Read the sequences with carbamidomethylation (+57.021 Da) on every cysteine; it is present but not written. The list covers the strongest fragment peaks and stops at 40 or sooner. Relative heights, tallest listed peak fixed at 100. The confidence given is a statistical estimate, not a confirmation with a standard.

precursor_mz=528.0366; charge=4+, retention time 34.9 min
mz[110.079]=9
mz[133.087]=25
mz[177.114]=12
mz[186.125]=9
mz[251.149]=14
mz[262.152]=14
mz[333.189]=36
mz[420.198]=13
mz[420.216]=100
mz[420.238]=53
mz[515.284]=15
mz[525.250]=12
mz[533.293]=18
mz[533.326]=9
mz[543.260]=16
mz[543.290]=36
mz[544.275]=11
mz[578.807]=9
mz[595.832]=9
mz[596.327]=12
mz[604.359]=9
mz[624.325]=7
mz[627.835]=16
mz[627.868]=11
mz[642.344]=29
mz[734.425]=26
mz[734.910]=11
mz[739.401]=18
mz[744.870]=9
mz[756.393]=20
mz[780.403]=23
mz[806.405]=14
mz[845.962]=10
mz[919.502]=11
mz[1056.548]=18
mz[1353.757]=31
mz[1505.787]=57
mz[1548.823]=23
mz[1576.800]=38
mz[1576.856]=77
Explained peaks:
* 251.149 = internal HL
* 262.152 = y2
* 333.189 = y3
* 595.832 = b11++
* 642.344 = b6
* 756.393 = b7
* 780.403 = b15-NH3++
* 806.405 = y8
* 1056.548 = y10
* 1353.757 = y13
* 1505.787 = b14
* 1576.856 = b15
Candidates:
#1 KDEGIVNVVVHLSDAISASR (99%)
PTMs: none; Elemental formula: C90H153N27O31; Calculated mass: 2108.1226 Da; Share of listed intensity explained: 38%; Backbone bonds with an ion: 9 of 19; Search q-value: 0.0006

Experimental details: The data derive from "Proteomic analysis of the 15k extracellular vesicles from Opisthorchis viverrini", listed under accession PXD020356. Organism(s): Opisthorchis viverrini. Sample details: material: extracellular vesicles pelleting at 15,000 g (microvesicles); extract: EV cargo (luminal) proteins. Digestion enzyme: trypsin. The data come from TripleTOF 6600.